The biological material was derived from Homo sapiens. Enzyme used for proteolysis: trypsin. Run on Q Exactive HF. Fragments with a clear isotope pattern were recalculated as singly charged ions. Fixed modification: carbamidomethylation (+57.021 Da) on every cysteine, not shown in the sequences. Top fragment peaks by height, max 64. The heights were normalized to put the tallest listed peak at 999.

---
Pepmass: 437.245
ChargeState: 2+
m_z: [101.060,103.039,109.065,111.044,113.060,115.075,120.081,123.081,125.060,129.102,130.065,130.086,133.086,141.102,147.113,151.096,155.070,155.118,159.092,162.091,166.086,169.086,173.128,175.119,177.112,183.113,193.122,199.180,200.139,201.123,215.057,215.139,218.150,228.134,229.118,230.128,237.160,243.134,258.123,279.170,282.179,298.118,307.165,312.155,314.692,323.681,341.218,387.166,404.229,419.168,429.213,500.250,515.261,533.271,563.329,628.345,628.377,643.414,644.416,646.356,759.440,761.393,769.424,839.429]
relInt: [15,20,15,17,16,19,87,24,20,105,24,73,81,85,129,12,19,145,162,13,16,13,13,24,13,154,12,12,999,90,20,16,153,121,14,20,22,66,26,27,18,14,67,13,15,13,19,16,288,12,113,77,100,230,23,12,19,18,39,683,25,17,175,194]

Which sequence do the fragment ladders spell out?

A precursor at m/z 437.245 with charge 2+ means a neutral mass of 872.475 Da.

y series, read from the C-terminus, starting from water plus a proton (19.018):
y1 147.113: +128.095 = K
y2 218.150: +71.037 = A
y3 404.229: +186.079 = W
y4 533.271: +129.042 = E
y5 646.356: +113.085 = L/I
y6 759.440: +113.084 = L/I
From the last y ion to the whole peptide (MH+): 114.04 = N

The b series is read from the N-terminus and starts from a proton (1.007):
b2 228.134: +227.127 = possibly A + R, or L/I + N, or Q + V
b3 341.218: +113.084 = L/I

The peptide comes out as NILEWAK, calculated mass 872.476 Da. The ladders do not distinguish L from I.

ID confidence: almost certain
Peak annotations: y1-H2O (129.102) | y1-NH3 (130.086) | y1 (147.113) | W immonium (159.092) | a2 (200.139) | y2-NH3 (201.123) | internal-LE-CO (215.139) | y2 (218.150) | b2 (228.134) | internal-WA-CO (230.128) | internal-LE (243.134) | internal-WA (258.123) | y5++ (323.681) | b3 (341.218) | internal-EWA (387.166) | y3 (404.229) | internal-LEW (429.213) | internal-LEWA (500.250) | y4-H2O (515.261) | y4 (533.271) | y5-H2O (628.345) | y5 (646.356) | y6 (759.440)